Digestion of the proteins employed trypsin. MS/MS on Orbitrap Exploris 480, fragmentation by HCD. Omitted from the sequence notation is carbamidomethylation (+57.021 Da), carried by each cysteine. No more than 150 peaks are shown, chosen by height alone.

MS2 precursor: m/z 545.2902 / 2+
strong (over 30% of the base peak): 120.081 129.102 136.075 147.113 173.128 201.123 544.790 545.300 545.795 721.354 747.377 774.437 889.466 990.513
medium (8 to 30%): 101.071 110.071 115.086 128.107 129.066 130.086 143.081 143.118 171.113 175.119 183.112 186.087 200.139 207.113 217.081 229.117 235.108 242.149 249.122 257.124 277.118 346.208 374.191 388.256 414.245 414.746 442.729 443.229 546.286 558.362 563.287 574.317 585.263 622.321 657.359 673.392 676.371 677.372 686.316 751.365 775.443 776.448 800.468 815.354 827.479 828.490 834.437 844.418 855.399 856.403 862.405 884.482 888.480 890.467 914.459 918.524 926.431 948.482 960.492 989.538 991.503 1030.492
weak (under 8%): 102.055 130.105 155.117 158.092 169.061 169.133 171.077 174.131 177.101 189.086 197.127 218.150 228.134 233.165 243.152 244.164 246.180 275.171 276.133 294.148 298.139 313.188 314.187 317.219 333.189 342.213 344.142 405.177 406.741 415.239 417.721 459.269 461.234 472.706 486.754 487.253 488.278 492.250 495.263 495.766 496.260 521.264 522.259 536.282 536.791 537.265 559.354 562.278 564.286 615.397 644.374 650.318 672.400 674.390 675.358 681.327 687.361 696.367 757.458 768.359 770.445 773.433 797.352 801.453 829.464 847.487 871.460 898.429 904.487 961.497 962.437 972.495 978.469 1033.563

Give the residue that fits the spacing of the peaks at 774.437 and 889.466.
The spacing of 115.029 matches aspartate (D), whose residue mass is 115.027.

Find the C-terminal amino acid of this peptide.
Lysine [K].

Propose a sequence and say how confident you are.
VTDTN(deam)GLAAVK, very high

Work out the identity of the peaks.
129.102 y1-18
130.086 y1-17
130.105 y1-18 iso1
147.113 y1
173.128 a2
174.131 a2 iso1
183.112 b2-18
201.123 b2
242.149 internal GLA
243.152 internal GLA iso1
246.180 y2
298.139 b3-18
313.188 internal GLAA
317.219 y3
388.256 y4
486.754 y10-18^2
487.253 y10-18^2 iso1
495.766 y10^2
536.282 p-18^2
558.362 y6
673.392 y7
674.390 y7 iso1
774.437 y8
775.443 y8 iso1
776.448 y8 iso2
844.418 b9
871.460 y9-18
889.466 y9
890.467 y9 iso1
972.495 y10-18
990.513 y10

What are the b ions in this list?
b2 and b9.

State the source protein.
OmpA family protein (EAJ06_18815, A0A4Q5HBG8, Bacteroides intestinalis), residues 94 to 104; number of other genes with the same peptide: 3.